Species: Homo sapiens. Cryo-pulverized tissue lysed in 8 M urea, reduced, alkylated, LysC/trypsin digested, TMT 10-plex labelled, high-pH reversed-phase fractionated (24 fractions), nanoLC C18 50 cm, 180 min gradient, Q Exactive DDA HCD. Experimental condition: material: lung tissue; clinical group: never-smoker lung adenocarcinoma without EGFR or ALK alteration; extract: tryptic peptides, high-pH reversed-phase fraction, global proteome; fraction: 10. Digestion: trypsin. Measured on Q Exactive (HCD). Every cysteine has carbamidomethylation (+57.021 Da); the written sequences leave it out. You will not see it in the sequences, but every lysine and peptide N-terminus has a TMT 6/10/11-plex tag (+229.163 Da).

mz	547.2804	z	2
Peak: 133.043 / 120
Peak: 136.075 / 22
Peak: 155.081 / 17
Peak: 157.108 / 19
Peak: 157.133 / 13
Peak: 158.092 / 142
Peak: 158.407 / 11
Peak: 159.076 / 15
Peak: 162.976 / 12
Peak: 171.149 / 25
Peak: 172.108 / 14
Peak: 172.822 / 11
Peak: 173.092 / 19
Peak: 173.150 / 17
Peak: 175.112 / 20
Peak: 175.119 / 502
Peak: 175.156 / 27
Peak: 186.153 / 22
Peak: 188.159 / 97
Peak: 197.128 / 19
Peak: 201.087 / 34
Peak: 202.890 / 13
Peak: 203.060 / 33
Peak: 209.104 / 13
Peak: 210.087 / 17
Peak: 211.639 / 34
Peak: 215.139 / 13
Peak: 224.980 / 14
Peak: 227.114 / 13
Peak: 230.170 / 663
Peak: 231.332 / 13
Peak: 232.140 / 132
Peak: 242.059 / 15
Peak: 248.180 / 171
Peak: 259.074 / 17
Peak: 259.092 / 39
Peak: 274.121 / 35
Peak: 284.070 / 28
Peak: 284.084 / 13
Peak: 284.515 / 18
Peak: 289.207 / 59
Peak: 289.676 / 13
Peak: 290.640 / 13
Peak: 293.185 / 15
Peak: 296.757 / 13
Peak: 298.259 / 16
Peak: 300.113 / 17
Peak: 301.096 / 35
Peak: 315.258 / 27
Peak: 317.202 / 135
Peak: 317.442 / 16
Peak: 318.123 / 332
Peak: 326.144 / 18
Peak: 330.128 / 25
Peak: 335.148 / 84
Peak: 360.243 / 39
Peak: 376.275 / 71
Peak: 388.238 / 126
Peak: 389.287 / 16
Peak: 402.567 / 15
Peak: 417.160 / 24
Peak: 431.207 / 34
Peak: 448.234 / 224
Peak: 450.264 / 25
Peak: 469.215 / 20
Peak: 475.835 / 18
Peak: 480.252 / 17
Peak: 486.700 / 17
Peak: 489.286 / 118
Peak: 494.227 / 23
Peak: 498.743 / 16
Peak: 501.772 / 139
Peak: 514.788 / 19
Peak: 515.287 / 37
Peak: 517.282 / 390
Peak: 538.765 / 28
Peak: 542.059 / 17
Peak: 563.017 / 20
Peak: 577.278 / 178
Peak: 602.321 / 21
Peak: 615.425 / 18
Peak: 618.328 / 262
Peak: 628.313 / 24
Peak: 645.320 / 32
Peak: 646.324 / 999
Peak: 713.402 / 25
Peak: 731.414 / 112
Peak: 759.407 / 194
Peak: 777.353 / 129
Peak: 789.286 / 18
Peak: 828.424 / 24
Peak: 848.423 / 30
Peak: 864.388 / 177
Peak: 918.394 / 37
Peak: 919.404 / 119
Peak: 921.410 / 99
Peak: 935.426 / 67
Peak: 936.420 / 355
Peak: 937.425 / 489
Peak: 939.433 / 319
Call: SAEEICR (confidence 99%)
PTMs: only the fixed ones | Theoretical neutral mass: 1092.5436 Da | Backbone bonds with an ion: 6 of 6 | Taxon: Homo sapiens | Observed mass: 1092.546 Da | Stretches of unproven order: none
Identified fragments:
mz,ion
175.119,y1
335.148,y2
448.234,y3
577.278,y4
777.353,y6
317.202,b1
388.238,b2
517.282,b3
646.324,b4
759.407,b5
157.108,y1-H2O
158.092,y1-NH3
318.123,y2-NH3
431.207,y3-NH3
628.313,b4-H2O
289.207,a1
360.243,a2
489.286,a3
618.328,a4
731.414,a5
538.765,p-NH3²⁺
173.092,internal AE-CO
201.087,internal AE
259.092,internal EE
274.121,internal IC
330.128,internal AEE
133.043,immonium C(cam)
230.170,tag ion